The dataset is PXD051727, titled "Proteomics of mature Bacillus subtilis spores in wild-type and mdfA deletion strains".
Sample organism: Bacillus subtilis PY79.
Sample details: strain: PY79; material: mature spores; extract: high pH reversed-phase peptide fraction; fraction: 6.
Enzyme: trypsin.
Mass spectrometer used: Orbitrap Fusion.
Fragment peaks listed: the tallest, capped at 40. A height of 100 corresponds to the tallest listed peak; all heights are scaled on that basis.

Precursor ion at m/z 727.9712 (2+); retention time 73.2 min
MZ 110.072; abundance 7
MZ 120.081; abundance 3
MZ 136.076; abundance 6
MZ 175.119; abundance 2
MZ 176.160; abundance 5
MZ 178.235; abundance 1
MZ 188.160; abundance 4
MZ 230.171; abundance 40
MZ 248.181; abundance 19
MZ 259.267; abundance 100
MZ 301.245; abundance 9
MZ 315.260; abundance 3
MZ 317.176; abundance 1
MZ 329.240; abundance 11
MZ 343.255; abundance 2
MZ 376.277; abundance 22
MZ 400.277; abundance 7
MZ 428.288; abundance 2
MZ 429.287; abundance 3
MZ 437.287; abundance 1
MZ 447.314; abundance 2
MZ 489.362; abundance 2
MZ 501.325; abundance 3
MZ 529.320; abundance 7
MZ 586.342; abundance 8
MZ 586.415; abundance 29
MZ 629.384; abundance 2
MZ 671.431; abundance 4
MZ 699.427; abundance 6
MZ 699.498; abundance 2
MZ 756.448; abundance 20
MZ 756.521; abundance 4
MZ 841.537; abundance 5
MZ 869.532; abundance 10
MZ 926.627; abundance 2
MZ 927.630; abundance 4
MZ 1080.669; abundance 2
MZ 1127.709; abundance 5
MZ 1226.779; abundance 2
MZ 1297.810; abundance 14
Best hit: (tmt)-VAEGLGLPIK(tmt) (0.99)
Calculated mass: 1453.9274 Da; Error: +0.3 ppm; Bonds covered: 9 of 9; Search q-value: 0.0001; Source protein: Vegetative catalase (katA, P26901); Protein's organism: Bacillus subtilis; Residues whose order the peaks leave open: none
Peak assignments:
m/z 376.277: y(1)
m/z 489.362: y(2)
m/z 586.415: y(3)
m/z 699.498: y(4)
m/z 756.521: y(5)
m/z 926.627: y(7)
m/z 329.240: b(1)
m/z 400.277: b(2)
m/z 529.320: b(3)
m/z 586.342: b(4)
m/z 699.427: b(5)
m/z 756.448: b(6)
m/z 869.532: b(7)
m/z 301.245: a(1)
m/z 501.325: a(3)
m/z 671.431: a(5)
m/z 841.537: a(7)
m/z 230.171: whole tag